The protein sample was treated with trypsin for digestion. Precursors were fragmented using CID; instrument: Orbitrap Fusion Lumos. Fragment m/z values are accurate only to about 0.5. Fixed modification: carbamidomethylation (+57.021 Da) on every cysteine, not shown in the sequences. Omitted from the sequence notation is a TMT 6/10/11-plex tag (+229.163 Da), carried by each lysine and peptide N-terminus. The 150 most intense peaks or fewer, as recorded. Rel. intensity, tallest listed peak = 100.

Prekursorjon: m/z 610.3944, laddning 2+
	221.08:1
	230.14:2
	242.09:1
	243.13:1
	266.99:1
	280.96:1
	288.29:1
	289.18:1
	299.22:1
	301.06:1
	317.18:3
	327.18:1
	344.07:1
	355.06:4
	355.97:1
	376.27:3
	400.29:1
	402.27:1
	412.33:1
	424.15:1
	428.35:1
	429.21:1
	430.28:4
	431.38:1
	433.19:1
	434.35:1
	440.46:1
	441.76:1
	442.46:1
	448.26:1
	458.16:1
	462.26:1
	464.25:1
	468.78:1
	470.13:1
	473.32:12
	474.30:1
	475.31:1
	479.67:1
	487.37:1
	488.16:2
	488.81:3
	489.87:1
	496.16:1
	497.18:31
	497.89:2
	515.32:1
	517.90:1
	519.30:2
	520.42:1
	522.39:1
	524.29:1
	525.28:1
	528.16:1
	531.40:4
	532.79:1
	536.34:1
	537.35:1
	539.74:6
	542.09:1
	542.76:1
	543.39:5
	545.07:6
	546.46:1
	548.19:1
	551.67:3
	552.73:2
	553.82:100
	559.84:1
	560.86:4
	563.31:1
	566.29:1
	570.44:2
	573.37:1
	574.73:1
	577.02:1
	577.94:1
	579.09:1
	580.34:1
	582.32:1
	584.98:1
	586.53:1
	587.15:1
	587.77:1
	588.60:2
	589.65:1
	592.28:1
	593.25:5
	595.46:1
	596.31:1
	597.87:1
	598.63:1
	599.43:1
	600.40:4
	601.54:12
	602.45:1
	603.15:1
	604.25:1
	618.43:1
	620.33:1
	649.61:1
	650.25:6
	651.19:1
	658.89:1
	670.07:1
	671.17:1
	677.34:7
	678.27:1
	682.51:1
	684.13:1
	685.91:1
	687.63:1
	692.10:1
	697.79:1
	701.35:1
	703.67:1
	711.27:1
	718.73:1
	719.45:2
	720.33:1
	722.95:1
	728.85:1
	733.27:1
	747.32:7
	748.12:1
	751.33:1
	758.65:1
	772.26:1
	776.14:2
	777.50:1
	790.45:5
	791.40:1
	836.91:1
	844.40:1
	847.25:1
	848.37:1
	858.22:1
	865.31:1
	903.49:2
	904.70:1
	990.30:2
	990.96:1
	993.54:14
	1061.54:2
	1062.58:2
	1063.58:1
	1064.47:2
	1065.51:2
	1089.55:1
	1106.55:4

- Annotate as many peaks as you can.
  - y1 +K, 376.27
- y2 +P, 473.32
- y4 +GF, 677.34
- y5 +L, 790.45
- y6 +I, 903.49
- b1 +S, 317.18
- b2 +I, 430.28
- b3 +L, 543.39
- b4 +G, 600.40
- b5 +F, 747.32
- prec-H2O^2, 601.54
- b2 iso1, 431.38
- y2 iso1, 474.30
- y4 iso1, 678.27
- y5 iso1, 791.40

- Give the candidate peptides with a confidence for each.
  SILGFPK
Match confidence: 99%

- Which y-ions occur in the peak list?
  y1, y2, y4, y5 and y6.

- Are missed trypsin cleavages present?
  The peptide contains none.

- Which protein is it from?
  Glutamate dehydrogenase 1, mitochondrial (Glud1, P26443), residues 357 to 363.

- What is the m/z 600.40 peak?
  m/z 600.40 = b4; the first 4 residues (SILG), charge 1+.